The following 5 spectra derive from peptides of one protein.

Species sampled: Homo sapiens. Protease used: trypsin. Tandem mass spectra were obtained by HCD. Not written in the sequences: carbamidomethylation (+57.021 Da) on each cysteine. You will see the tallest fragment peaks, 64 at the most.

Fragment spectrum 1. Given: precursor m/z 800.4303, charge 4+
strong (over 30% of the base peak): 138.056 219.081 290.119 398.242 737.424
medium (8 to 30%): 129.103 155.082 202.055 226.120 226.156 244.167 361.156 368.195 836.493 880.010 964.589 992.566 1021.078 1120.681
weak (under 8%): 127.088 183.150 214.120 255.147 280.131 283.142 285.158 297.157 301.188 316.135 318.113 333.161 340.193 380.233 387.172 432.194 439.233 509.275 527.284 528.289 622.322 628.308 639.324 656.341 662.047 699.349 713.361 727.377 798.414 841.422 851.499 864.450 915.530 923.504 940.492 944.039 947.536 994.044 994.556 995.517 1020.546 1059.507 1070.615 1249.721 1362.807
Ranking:
1) AM[Oxidation]AAAAQDKGQVGPGAGPLELEGVKVPLEPGPK (confidence 0.99)
Explained peaks: 398.242 (y4), 737.424 (y7), 219.081 (b2), 290.119 (b3), 836.493 (y8), 964.589 (y9), 992.566 (y20(2+)), 1021.078 (y21(2+)), 1120.681 (y11), 155.082 (b2-64), 880.010 (y17(2+)), 129.103 (y1-18), 244.167 (y2), 226.120 (b3-64), 361.156 (b4), 368.195 (b5-64), 226.156 (y2-18), 439.233 (b6-64), 944.039 (y19(2+)), 851.499 (y16(2+)), 301.188 (y3), 1362.807 (y13), 1249.721 (y12), 432.194 (b5), 380.233 (y4-18), 662.047 (y20(3+)), 283.142 (GPGA internal), 915.530 (y18(2+)), 285.158 (GQV internal), 214.120 (AAA internal), 1070.615 (y22(2+)), 333.161 (a4), 297.157 (b4-64), 527.284 (y5), 509.275 (y5-18)

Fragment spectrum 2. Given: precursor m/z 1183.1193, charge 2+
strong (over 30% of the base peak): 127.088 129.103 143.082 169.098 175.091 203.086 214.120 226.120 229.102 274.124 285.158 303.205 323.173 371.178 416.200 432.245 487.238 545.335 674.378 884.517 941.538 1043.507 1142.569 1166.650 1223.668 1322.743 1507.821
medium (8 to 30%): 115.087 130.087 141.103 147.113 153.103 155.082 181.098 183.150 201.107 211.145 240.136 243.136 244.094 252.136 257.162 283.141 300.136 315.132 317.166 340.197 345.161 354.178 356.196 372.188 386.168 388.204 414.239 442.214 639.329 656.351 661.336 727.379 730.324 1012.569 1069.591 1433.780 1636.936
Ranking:
1) AMAAAAQDKGQVGPGAGPLELEGVK (confidence 0.99)
Explained peaks: 1223.668 (y13), 127.088 (GP-28 internal), 303.205 (y3), 274.124 (b3), 941.538 (y9), 1166.650 (y12), 203.086 (b2), 545.335 (y5), 416.200 (b5), 285.158 (GQV internal), 129.103 (y1-18), 175.091 (a2), 487.238 (b6), 1507.821 (y16), 214.120 (AAA internal), 226.120 (PGA internal), 1142.569 (b12), 143.082 (AA internal), 1043.507 (b11), 1322.743 (y14), 884.517 (y8), 674.378 (y6), 432.245 (y4), 345.161 (b4), 147.113 (y1), 155.082 (GP internal), 183.150 (PL-28 internal), 414.239 (y4-18), 130.087 (y1-17), 115.087 (AA-28 internal), 730.324 (b8), 386.168 (AAQD internal), 244.094 (QD internal), 1069.591 (y11), 283.141 (GPGA internal), 315.132 (AQD internal), 243.136 (LE internal), 211.145 (PL internal), 388.204 (a5), 372.188 (QDK internal), 317.166 (a4), 1012.569 (y10), 1433.780 (y15-17)

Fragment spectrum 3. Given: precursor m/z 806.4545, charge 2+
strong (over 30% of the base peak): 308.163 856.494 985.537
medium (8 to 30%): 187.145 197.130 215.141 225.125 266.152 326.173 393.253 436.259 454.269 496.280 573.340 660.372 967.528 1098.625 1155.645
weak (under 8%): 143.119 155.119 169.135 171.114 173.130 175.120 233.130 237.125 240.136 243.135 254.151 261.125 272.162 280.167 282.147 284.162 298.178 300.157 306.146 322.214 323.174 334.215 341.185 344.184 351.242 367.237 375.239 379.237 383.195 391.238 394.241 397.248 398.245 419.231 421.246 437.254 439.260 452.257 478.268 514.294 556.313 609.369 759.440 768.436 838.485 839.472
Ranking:
1) [Acetyl]-SLTLGIEPVSPTSLR (confidence 0.99)
Explained peaks: 856.494 (y8), 985.537 (y9), 326.173 (b3-18), 197.130 (PV internal), 1155.645 (y11), 496.280 (b5-18), 660.372 (y6), 573.340 (y5), 215.141 (a2), 225.125 (b2-18), 967.528 (y9-18), 1098.625 (y10), 266.152 (PVS-18 internal), 284.162 (PVS internal), 243.135 (b2), 175.120 (y1), 272.162 (TLG internal), 169.135 (PV-28 internal), 143.119 (LG-28 internal), 439.260 (b4-18), 171.114 (LG internal), 282.147 (GIE-18 internal), 556.313 (y5-17), 344.184 (b3), 514.294 (b5), 300.157 (GIE internal), 254.151 (TLG-18 internal), 838.485 (y8-18), 839.472 (y8-17), 609.369 (b6-18), 375.239 (y3), 759.440 (y7)

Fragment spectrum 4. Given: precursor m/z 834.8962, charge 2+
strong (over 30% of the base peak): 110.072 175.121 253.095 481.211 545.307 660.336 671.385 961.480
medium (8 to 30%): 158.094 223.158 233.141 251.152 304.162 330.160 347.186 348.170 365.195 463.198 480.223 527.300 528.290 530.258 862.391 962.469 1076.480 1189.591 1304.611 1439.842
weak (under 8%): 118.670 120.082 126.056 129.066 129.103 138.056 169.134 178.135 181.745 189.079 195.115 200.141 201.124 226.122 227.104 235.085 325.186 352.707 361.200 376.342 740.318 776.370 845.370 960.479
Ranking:
1) NLHDLDVSDN[Deamidated]QLER (confidence 0.95)
Explained peaks: 545.307 (y4), 253.095 (HD internal), 110.072 (immonium H), 175.121 (y1), 660.336 (y5), 961.480 (y8), 348.170 (b3-17), 347.186 (b3-18), 862.391 (y7), 1304.611 (y11), 1076.480 (y9), 480.223 (b4), 1189.591 (y10), 527.300 (y4-18), 365.195 (b3), 463.198 (b4-17), 528.290 (y4-17), 158.094 (y1-17), 223.158 (LH-28 internal), 251.152 (LH internal), 304.162 (y2), 845.370 (y7-17), 200.141 (a2)

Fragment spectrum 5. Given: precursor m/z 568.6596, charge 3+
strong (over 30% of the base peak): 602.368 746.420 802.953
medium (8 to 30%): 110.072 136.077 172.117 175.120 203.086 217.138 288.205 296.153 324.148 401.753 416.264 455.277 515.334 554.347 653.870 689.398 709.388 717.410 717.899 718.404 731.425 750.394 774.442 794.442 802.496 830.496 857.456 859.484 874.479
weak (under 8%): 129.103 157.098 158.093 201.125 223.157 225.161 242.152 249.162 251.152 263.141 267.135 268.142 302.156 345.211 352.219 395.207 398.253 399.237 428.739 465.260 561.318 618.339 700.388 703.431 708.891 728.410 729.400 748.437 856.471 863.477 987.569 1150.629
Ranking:
1) VGLQRYLQGSSVQLR (confidence 0.99)
Explained peaks: 746.420 (y7), 802.953 (y14(2+)), 602.368 (y5), 689.398 (y6), 175.120 (y1), 874.479 (y8), 416.264 (y3), 718.404 (y12(2+) 13C), 515.334 (y4), 717.410 (b6), 857.456 (y8-17), 717.899 (y12(2+)), 830.496 (b7), 774.442 (y13(2+)), 794.442 (y14-17(2+)), 802.496 (a7), 554.347 (b5), 136.077 (immonium Y), 709.388 (y12-17(2+)), 455.277 (GLQR internal), 288.205 (y2), 653.870 (y11(2+)), 728.410 (y7-18), 700.388 (b6-17), 399.237 (y3-17), 729.400 (y7-17), 157.098 (b2), 428.739 (y8-18(2+)), 242.152 (LQ internal), 561.318 (LQRY internal), 398.253 (y3-18), 987.569 (y9), 708.891 (b13(2+)), 856.471 (y8-18), 129.103 (a2), 158.093 (y1-17), 1150.629 (y10)

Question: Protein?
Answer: Vasorin (VASN, Q6EMK4).

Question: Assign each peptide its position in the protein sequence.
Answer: NLHDLDVSDNQLER (217-230), SLTLGIEPVSPTSLR (463-477), VGLQRYLQGSSVQLR (478-492), AMAAAAQDKGQVGPGAGPLELEGVK (604-628), AMAAAAQDKGQVGPGAGPLELEGVKVPLEPGPK (604-636).

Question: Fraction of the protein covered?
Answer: The coverage comes to 77 of 673 residues, or 11%.